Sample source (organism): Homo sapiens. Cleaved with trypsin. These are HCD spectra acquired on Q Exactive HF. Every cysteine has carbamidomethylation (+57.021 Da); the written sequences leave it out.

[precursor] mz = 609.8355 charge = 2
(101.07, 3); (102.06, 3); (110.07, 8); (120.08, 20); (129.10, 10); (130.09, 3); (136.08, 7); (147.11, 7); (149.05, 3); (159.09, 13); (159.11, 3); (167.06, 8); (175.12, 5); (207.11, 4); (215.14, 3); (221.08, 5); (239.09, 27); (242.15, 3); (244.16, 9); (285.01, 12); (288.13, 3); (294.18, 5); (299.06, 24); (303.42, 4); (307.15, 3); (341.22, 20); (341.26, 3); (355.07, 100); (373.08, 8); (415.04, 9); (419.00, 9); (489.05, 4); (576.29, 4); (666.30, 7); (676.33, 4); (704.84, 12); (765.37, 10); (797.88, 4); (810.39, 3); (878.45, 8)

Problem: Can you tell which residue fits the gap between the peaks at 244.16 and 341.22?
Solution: gap=97.06; residue=proline (P); residue mass=97.05

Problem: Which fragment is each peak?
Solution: 147.11 (y1); 244.16 (y2); 341.22 (y3); 666.30 (b6); 765.37 (b7); 878.45 (b8); 129.10 (y1-H2O); 130.09 (y1-NH3); 101.07 (Imm-Q); 110.07 (Imm-H); 120.08 (Imm-F)

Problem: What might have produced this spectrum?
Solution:
1. [-17.0265]-QVFGHNVIPPK 99%

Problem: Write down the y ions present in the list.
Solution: y1, y2 and y3.